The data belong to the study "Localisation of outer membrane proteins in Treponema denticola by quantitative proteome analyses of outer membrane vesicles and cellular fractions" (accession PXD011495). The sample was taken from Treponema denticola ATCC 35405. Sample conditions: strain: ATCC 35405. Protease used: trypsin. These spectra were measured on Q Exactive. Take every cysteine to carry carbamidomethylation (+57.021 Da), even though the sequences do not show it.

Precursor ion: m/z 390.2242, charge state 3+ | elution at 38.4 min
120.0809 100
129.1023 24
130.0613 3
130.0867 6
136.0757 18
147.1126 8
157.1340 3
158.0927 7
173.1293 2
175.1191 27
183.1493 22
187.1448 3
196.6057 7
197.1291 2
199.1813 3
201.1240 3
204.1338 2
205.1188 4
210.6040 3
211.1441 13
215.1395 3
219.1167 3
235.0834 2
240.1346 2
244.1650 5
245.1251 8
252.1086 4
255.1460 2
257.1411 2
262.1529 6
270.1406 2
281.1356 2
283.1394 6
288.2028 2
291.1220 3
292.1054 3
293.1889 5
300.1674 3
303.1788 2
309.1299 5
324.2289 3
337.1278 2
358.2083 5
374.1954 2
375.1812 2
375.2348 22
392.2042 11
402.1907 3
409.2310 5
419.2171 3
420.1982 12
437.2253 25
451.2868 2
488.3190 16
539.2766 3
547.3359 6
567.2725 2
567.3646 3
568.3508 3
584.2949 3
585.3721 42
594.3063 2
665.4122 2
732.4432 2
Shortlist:
1. KGNHFPILSR 99%
Modified residues: none
Monoisotopic mass: 1167.6513 Da
Mass error: -0.4 ppm
Explained intensity: 71%
Bonds covered: 7 of 9
Organism: Treponema denticola
Residues the ladder does not order: K1-N3
Assignments: 175.1191 y_1, 262.1529 y_2, 375.2348 y_3, 488.3190 y_4, 585.3721 y_5, 293.1889 y_5++, 732.4432 y_6, 300.1674 b_3, 437.2253 b_4, 219.1167 b_4++, 584.2949 b_5, 158.0927 y_1-NH3, 245.1251 y_2-NH3, 358.2083 y_3-NH3, 567.3646 y_5-H2O, 568.3508 y_5-NH3, 283.1394 b_3-NH3, 419.2171 b_4-H2O, 420.1982 b_4-NH3, 210.6040 b_4-NH3++, 567.2725 b_5-NH3, 409.2310 a_4, 173.1293 internal LS-CO, 183.1493 internal PI-CO, 201.1240 internal LS, 211.1441 internal PI, 252.1086 internal NH, 309.1299 internal GNH, 324.2289 internal PIL, 120.0809 imm F